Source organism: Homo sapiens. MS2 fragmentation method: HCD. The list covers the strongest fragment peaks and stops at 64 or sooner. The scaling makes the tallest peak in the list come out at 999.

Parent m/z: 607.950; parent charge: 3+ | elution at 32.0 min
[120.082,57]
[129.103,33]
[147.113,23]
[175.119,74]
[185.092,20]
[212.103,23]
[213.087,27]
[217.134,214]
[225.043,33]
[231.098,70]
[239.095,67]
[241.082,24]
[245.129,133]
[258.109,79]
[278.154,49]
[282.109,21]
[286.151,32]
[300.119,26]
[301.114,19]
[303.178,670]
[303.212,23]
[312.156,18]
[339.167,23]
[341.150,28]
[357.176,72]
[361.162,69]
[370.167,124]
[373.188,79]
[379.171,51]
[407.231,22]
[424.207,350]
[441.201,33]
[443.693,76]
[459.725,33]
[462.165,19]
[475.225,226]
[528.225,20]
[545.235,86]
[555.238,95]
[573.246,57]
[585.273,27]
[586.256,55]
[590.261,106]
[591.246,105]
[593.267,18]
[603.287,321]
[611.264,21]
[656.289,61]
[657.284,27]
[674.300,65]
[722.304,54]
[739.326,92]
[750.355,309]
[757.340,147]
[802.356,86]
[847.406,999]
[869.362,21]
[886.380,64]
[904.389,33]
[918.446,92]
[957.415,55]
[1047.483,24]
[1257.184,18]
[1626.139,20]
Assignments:
imm. F 120.082
y1 175.119
TE-H2O internal 213.087
PF-CO internal 217.134
TE internal 231.098
b2-NH3 241.082
PF internal 245.129
b2 258.109
y2-NH3 286.151
QGD internal 301.114
y2 303.178
b3-H2O 339.167
b3 357.176
PFQ internal 373.188
y7++ 424.207
b4-NH3 441.201
y8++ 459.725
y4 475.225
PFQGD internal 545.235
b5-H2O 555.238
b5 573.246
y5-H2O 585.273
y5-NH3 586.256
y5 603.287
b6-H2O 656.289
b6 674.300
y6 750.355
b7-H2O 757.340
y7 847.406
b8-H2O 886.380
b8 904.389
y8 918.446
b9-H2O 957.415
y9 1047.483
Leading candidate: QEVTDTTEAPFQGDQR
Assignment confidence: very strong, 99%
Close rivals: n/a
Modified residues: none
Theoretical neutral mass: 1820.8177 Da
Protein match: Interferon regulatory factor 9 (IRF9, Q00978)
Order not fixed by the main ion series: Q1-E2, T4-D5, G13-D14